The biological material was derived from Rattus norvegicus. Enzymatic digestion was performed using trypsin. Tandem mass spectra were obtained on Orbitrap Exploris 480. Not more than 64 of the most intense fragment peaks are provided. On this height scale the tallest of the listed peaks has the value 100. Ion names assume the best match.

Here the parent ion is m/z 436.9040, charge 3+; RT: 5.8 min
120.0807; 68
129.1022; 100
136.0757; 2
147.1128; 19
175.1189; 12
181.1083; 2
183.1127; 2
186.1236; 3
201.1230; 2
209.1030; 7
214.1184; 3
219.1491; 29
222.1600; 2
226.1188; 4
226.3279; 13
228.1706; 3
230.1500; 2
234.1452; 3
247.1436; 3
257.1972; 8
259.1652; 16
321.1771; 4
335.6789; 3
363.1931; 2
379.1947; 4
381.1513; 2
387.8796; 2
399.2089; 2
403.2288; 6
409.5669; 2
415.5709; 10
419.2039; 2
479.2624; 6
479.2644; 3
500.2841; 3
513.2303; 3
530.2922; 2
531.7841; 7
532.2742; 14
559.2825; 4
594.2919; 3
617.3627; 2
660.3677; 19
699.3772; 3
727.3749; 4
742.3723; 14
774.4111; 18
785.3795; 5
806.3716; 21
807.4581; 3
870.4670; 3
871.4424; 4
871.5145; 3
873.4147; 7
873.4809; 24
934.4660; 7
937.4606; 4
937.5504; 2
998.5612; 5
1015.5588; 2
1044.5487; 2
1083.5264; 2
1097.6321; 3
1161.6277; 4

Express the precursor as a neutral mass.
Neutral mass = 3 × (m/z − 1.00728) = 1307.690 Da.

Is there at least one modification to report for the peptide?
Yes, modified as follows: oxidation on M10.

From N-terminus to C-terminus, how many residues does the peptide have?
Length: 11 residues.

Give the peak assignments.
y1 +K = 147.1128 | y4 +GKM(+15.99) = 479.2644 | y5 +D = 594.2919 | y7 +PD = 806.3716 | y8 +K = 934.4660 | y9^2 +K = 531.7841 | y10 +V = 1161.6277 | y10^3 = 387.8796 | b2 +FV = 247.1436 | b9 = 1015.5588 | y1-H2O = 129.1022 | y2-CH4SO = 230.1500 | y5-CH4SO = 530.2922 | y7-CH4SO = 742.3723 | y8-CH4SO = 870.4670 | y9-CH4SO = 998.5612 | y9-H2O = 1044.5487 | y10-CH4SO = 1097.6321 | a2 = 219.1491 | precursor-CH4SO^3 = 415.5709 | internal-PDDGK = 513.2303 | immonium F = 120.0807

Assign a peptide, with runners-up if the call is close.
1. FVKKPDDGKM(+15.99)K [99%]